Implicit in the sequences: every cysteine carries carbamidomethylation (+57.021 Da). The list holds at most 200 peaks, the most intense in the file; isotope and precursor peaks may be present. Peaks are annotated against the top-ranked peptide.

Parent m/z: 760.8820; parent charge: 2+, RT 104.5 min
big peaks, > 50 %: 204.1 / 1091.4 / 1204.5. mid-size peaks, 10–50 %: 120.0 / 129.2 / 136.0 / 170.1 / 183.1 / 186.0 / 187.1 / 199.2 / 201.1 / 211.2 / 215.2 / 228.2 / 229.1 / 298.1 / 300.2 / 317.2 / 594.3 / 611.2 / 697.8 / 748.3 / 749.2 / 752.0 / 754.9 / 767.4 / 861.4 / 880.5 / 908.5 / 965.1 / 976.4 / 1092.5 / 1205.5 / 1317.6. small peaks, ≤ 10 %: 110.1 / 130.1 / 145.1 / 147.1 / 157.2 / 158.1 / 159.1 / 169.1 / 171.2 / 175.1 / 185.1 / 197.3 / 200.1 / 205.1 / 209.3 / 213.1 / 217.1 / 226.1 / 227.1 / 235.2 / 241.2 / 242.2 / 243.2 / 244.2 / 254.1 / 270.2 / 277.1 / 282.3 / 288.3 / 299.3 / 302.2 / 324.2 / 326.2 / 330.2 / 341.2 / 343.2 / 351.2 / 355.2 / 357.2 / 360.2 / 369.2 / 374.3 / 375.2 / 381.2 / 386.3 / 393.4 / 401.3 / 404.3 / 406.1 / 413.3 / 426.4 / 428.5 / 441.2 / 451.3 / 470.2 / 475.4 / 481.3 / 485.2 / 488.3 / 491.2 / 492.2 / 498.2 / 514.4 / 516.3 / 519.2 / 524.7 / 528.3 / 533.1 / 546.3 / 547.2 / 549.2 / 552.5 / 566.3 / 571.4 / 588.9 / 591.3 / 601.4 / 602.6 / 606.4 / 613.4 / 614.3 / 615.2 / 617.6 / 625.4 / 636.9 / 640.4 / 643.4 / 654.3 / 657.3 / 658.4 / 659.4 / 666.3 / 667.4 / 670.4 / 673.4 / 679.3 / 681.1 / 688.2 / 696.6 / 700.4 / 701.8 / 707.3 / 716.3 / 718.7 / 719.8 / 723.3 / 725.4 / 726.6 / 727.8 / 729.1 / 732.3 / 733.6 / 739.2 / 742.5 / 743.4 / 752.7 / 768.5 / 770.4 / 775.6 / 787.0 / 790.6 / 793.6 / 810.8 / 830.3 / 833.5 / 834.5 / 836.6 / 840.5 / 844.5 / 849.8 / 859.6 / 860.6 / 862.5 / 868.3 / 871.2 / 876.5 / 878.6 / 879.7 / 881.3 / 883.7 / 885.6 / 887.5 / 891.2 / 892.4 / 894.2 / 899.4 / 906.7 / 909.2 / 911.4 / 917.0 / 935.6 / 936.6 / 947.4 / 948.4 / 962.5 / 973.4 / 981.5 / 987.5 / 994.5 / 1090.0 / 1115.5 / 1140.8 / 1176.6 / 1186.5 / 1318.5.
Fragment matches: 183.1 = a2+ | 186.0 = y2-H2O+ | 187.1 = y2-NH3+ | 204.1 = y2+ | 211.2 = b2+ | 270.2 = a3+ | 298.1 = b3+ | 317.2 = y3+ | 341.2 = a4+ | 369.2 = b4+ | 470.2 = a5+ | 498.2 = b5+ | 594.3 = b6-NH3+ | 611.2 = b6+ | 716.3 = b13++ | 748.3 = b7+ | 749.2 = b7+ isotope | 752.0 = prec-H2O++ | 861.4 = b8+ | 862.5 = b8+ isotope | 976.4 = b9+ | 1091.4 = b10+ | 1092.5 = b10+ isotope | 1186.5 = b11-H2O+ | 1204.5 = b11+ | 1317.6 = b12+ | 1318.5 = b12+ isotope
Proposed peptide: (-17.03)-QVSAELHLDDILNA, 99%
Modifications: cyclisation to pyroglutamate on the N-terminus; Calculated mass: 1519.7518 Da; Explained intensity: 32%; Precursor neutral mass: 1519.749 Da; Residues whose order the peaks leave open: Q1-V2

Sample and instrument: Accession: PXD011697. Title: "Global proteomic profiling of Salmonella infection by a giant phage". Sample conditions: organism: Salmonella enterica serovar Typhimurium; material: cells; medium: M9CA medium with glucose. Proteins were cut into peptides with trypsin. Measured on Orbitrap Fusion Lumos. The fragment scans are low resolution (about ±0.5 m/z).